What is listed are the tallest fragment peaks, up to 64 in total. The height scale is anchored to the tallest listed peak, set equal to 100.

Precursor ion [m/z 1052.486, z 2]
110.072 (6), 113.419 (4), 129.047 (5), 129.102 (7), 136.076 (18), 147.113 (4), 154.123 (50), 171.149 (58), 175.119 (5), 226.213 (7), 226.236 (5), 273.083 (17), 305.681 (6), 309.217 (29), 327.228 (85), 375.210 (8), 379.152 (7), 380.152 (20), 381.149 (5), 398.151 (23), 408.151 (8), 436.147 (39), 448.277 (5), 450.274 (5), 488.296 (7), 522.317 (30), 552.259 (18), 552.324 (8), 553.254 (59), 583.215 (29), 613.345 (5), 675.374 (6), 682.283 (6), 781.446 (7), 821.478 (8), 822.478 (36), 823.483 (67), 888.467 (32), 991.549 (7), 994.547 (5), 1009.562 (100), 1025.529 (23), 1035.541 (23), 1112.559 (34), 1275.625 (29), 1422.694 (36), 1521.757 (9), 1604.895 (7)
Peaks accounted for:
175.119,y1 +R
888.467,y8
1025.529,y9 +H
1112.559,y10 +S
1275.625,y11 +Y
1422.694,y12 +F
1521.757,y13 +V
273.083,b3 +(+43.01)-GGD
436.147,b4 +Y
583.215,b5 +F
682.283,b6 +V
408.151,a4
110.072,imm(H)
136.076,imm(Y)
Rank 1: (+43.01)-GGDYFVFYSHGLQASAWR (0.80)

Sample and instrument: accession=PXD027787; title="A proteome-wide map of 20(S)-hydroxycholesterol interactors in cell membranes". Origin (species): Mus musculus. Biotinylated probe pulldowns from NIH3T3 cell lysates; on-bead reduction, alkylation and trypsin digestion; C18 stage-tip desalting; TMT6/TMT10 labelling or label-free; Orbitrap Eclipse with real-time search and Q Exactive HF. The sample: strain: NIH3T3; material: cell lysate; extract: biotinylated 20(S)-hydroxycholesterol probe pulldown. Protein digestion was performed with trypsin. Precursor fragmentation: HCD.